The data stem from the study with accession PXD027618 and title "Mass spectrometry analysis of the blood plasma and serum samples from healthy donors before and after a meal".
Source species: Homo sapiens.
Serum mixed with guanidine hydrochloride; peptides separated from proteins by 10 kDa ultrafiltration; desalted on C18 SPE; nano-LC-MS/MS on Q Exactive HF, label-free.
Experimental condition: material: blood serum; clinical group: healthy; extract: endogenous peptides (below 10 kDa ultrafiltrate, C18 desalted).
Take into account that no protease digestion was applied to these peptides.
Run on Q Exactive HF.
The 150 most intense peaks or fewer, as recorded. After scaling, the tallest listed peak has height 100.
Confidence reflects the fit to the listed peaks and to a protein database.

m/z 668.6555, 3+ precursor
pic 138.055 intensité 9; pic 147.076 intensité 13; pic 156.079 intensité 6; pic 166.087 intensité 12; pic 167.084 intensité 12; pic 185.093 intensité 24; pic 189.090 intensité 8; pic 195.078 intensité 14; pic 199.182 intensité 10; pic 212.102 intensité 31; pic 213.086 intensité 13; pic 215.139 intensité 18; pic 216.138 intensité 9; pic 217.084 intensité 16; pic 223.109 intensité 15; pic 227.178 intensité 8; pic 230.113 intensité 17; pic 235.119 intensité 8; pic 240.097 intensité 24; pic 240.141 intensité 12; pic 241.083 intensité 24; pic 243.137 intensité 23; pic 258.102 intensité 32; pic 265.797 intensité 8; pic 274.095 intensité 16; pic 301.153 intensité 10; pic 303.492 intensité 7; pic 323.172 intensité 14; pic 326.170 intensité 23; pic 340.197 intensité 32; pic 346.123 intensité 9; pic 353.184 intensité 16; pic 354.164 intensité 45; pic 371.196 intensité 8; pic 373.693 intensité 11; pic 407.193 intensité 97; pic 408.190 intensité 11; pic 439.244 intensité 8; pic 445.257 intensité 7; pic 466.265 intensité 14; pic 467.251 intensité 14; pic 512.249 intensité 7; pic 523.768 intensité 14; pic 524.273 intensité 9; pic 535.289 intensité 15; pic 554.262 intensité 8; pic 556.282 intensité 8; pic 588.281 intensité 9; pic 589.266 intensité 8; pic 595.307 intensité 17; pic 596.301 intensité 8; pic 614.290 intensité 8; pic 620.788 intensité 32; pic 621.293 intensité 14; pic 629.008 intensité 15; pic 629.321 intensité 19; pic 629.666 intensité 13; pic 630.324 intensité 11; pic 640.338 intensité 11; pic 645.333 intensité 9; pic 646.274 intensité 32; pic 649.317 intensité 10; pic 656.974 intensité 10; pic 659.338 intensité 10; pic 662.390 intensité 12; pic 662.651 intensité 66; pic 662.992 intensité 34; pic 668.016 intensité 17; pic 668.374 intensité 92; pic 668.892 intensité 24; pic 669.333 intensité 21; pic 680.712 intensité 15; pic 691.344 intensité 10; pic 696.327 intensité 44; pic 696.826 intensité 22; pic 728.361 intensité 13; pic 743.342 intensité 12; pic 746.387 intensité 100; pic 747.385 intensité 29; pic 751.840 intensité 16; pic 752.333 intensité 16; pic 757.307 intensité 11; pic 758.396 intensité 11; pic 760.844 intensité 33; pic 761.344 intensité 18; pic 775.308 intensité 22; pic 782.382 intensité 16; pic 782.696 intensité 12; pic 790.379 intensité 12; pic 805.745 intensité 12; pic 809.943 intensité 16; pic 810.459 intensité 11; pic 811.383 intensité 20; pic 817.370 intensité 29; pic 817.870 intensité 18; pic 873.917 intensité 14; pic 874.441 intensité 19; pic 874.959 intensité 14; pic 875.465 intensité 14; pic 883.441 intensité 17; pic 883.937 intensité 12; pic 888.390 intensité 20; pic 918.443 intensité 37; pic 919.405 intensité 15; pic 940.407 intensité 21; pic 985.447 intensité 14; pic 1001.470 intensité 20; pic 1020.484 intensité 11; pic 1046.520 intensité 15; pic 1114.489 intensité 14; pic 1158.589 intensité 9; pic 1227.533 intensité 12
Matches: {"QEILESEEKGDPNKPSGF": "99%"}
PTMs: none; Molecular formula: C86H134N22O33; Monoisotopic mass: 2002.9484 Da; Precursor error: -1.8 ppm; Matched intensity: 60%; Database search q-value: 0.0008; Taxon: Homo sapiens; Neutral mass: 2002.945 Da
What each peak is: y1 166.087, internal PS-H2O 167.084, internal PS 185.093, internal ES-CO 189.090, internal IL-CO 199.182, internal PN 212.102, internal DP 213.086, internal EI-CO 215.139, internal ES 217.084, y2 223.109, internal IL 227.178, a2 230.113, b2-H2O 240.097, b2-NH3 241.083, internal EI 243.137, b2 258.102, internal KGD 301.153, internal PNK 340.197, internal ESE 346.123, b3-H2O 353.184, b3-NH3 354.164, b3 371.196, y7 2+ 373.693, y4 407.193, y4 isotope 408.190, b4-H2O 466.265, b4-NH3 467.251, y10 2+ 523.768, y10 2+ isotope 524.273, y5 535.289, y11 2+ 588.281, b5-H2O 595.307, b5-NH3 596.301, b11-H2O 2+ 620.788, b11-H2O 2+ isotope 621.293, y6 649.317, precursor-H2O 3+ 662.651, precursor-H2O 3+ isotope 662.992, y13 2+ 696.327, y13 2+ isotope 696.826, y7-H2O 728.361, y7 746.387, y7 isotope 747.385, y14-H2O 2+ 751.840, y14-H2O 2+ isotope 752.333, y14 2+ 760.844, y14 2+ isotope 761.344, b14-H2O 2+ 790.379, b7-H2O 811.383, y15 2+ 817.370, y15 2+ isotope 817.870, y16 2+ 873.917, y9 918.443, b8-H2O 940.407, y10 1046.520